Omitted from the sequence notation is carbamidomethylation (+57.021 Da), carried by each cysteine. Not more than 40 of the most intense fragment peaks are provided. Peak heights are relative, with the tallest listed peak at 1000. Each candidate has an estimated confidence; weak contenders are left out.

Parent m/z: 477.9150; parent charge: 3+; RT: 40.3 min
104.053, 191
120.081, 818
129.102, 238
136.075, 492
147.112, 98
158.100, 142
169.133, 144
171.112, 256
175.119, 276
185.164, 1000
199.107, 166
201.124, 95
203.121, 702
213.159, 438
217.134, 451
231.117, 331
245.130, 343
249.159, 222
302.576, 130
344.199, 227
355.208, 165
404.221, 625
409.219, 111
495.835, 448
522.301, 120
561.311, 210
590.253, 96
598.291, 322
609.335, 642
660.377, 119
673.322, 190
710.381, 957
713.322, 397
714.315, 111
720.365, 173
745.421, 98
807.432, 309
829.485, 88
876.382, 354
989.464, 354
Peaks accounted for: immonium M at 104.053, y(1)-H2O at 129.102, immonium Y at 136.075, y(1) at 147.112, a(2) at 185.164, y(2)-NH3 at 201.124, b(2) at 213.159, b(3) at 344.199, y(3) at 355.208, y(6) at 598.291, y(7) at 713.322, y(8) at 876.382, y(9) at 989.464
Potential peptides:
- VLMVLYDGGEHAK: 99%
Mods: none; Theoretical neutral mass: 1430.7228 Da; Cleavages seen: 8 of 12; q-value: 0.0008; Protein: Formate dehydrogenase (ASPBRDRAFT_132104, A0A1L9UBY3); Protein positions: 58-70; Protein's organism: Aspergillus brasiliensis; Measured neutral mass: 1430.723 Da; Order not shown by the fragments: V1-L2, G8-E10, H11-A12
Further peaks fit a co-eluting peptide: FPTSLYAR (2+, m/z 477.76): y(1) at 175.119, y(3) at 409.219, y(4) at 522.301, y(5) at 609.335, y(6) at 710.381, y(7) at 807.432

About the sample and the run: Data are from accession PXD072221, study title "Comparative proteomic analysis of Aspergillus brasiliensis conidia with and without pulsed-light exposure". The sample under study is from Aspergillus brasiliensis CBS 101740. Sample conditions: strain: CBS 101740; material: conidia; treatment: pulsed light; dose: 1.24 J/cm2. Protease used: trypsin. The mass spectrometer was Q Exactive HF.